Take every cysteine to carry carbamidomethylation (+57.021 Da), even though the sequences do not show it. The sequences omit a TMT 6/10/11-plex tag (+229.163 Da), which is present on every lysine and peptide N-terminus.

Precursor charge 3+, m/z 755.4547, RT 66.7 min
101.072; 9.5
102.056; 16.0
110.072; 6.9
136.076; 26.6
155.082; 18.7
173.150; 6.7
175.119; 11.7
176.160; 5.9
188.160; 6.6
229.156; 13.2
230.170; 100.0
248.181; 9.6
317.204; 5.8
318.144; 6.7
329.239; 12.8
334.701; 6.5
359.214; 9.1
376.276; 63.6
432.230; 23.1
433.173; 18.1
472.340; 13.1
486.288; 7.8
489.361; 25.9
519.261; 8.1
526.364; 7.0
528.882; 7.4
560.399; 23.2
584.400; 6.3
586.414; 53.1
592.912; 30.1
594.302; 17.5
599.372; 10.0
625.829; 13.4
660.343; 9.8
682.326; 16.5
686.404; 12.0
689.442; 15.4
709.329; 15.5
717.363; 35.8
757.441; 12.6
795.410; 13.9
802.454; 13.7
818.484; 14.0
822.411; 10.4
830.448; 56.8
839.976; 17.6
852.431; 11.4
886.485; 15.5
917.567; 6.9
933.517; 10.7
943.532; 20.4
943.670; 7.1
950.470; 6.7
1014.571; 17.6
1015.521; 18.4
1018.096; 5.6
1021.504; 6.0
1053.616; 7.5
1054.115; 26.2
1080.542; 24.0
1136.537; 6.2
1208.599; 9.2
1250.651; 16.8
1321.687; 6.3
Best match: SDSYLGLDQIKPLK
Conf.: 0.99
Modified residues: only the fixed ones; Cleavages seen: 12 of 13; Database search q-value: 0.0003; Protein: Translocation protein SEC63 homolog (SEC63, A0A669BUM6); Location: 703-716
Assigned peaks:
- intact tag, 230.170
- y1, 376.276
- y3, 586.414
- y6²⁺, 592.912
- imm. Y, 136.076
- y2, 489.361
- b8, 1080.542
- b2, 432.230
- b11²⁺, 839.976
- b4, 682.326
- b5, 795.410
- y4²⁺, 472.340
- b6, 852.431
- imm. Q, 101.072
- b9, 1208.599
- b3, 519.261
- y5²⁺, 528.882
- y4, 943.670
- y6-NH3²⁺, 584.400
- b10, 1321.687
- b1, 317.204

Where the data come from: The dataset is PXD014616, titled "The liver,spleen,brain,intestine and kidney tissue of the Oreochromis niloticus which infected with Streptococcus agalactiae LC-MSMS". organism=Oreochromis niloticus niloticus. Recorded for this sample: fraction: 5. Digested with trypsin. Tandem mass spectra were obtained on Q Exactive by means of HCD fragmentation.